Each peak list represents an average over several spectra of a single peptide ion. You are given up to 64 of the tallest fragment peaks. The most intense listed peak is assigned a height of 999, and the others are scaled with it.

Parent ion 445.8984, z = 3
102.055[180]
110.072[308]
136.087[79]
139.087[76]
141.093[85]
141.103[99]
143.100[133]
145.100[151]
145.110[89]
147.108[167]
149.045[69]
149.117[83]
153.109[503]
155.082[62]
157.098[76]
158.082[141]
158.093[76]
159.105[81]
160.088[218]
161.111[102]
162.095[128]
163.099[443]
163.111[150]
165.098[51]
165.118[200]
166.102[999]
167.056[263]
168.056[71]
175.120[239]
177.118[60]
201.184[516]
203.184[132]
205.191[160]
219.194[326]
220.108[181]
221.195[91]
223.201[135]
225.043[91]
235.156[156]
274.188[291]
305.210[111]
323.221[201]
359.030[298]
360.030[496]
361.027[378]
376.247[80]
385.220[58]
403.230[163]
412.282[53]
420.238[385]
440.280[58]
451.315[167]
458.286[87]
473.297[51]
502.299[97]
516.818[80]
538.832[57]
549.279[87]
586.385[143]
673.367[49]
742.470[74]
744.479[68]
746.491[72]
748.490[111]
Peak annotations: y1 +R at 175.120, y2 +V at 274.188, y3 +E at 403.230, y4 +V at 502.299, y6 +GN at 673.367, b1 +[iTRAQ8plex]-D at 420.238, b2 +E at 549.279, y1-17 at 158.093, y3-18 at 385.220, E immonium at 102.055, whole tag at 305.210
Candidate: [iTRAQ8plex]-DENGNVEVR (fairly confident)
Chemical formula: C47[13C]7H90N17[15N]O21 | Matched intensity: 16% | Bonds covered: 7 of 8 | Source protein: CTP synthase (pyrG, P0A7E5) | Protein's organism: Escherichia coli | Residues the ladder does not order: G4-N5

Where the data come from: organism=Escherichia coli. The experiment used HCD for fragmentation.